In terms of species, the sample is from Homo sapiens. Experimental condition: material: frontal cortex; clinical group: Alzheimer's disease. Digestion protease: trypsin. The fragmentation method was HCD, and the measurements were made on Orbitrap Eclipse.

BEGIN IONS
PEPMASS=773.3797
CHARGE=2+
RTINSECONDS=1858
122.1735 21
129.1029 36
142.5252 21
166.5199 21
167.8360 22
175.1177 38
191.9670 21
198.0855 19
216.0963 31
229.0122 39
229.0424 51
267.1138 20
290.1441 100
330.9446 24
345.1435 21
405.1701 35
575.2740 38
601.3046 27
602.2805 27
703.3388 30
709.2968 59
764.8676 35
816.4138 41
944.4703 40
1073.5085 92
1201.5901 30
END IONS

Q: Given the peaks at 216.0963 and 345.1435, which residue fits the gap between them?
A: Measured gap 129.0472 versus residue mass 129.0426: a match to glutamate (E).

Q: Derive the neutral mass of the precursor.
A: Result 1544.745 Da; calc: (m/z − 1.00728) × 2.

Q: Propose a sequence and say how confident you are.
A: TNEKEQLQGLN[Deamidated]DR (0.99)

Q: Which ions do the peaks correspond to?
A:
290.1441: y2
1073.5085: y9
816.4138: y7
944.4703: y8
175.1177: y1
575.2740: y5
405.1701: y3
764.8676: precursor-NH3²⁺
216.0963: b2
703.3388: y6
601.3046: y10²⁺
602.2805: b5
345.1435: b3
198.0855: b2-H2O

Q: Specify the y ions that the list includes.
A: y1, y2, y3, y5, y6, y7, y8, y9 and y10.

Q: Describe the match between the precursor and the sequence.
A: The m/z should be 773.3788 in theory, so the error is +1.2 ppm.

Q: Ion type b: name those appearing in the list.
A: b2, b3 and b5.

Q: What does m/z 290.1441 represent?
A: The ion y2 accounts for m/z 290.1441: the last 2 residues (DR), charge 1+.